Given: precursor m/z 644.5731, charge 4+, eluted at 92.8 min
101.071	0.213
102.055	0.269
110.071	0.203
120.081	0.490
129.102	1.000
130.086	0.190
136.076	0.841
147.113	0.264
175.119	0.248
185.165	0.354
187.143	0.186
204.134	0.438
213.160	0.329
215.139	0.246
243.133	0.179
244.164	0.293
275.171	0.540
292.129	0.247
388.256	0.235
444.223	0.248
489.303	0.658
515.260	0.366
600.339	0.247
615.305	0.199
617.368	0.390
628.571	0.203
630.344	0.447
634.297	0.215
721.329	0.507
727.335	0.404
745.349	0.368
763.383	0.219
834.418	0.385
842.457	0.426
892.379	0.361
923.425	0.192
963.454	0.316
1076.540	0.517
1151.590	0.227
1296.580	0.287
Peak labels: 101.071: imm Q | 102.055: imm E | 129.102: y1-H2O+ | 130.086: y1-NH3+ | 136.076: imm Y | 147.113: y1+ | 187.143: internal-TL-CO | 204.134: y2+ | 215.139: internal-TL | 243.133: internal-EL | 275.171: y3+ | 292.129: internal-YQ | 388.256: y4+ | 444.223: b4+ | 489.303: y5+ | 515.260: b5+ | 600.339: y6-NH3+ | 617.368: y6+ | 628.571: prec-CH4SO++++ | 727.335: b7-H2O+ | 745.349: b7+ | 842.457: y14++ | 892.379: b8+ | 923.425: b15++ | 1151.590: y10+ | 1296.580: b11+
Peptide call: SRAEAETM[Oxidation]YQIKYEELQTLAGK
Probability: 0.99
Molecular formula: C111H179N29O39S | Monoisotopic mass: 2574.2636 Da | Error: -0.1 ppm | Matched intensity: 66% | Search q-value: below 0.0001 | Observed mass: 2574.263 Da | Stretches of unproven order: S1-E4, E6-T7, Y9-I11, Y13-E15

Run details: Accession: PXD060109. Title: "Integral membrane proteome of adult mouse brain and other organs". Taxonomy: Mus musculus. Sample conditions: genotype: wild type; material: bladder; extract: integral membrane fraction (carbonate-extracted); time: adult. The digest was prepared with trypsin.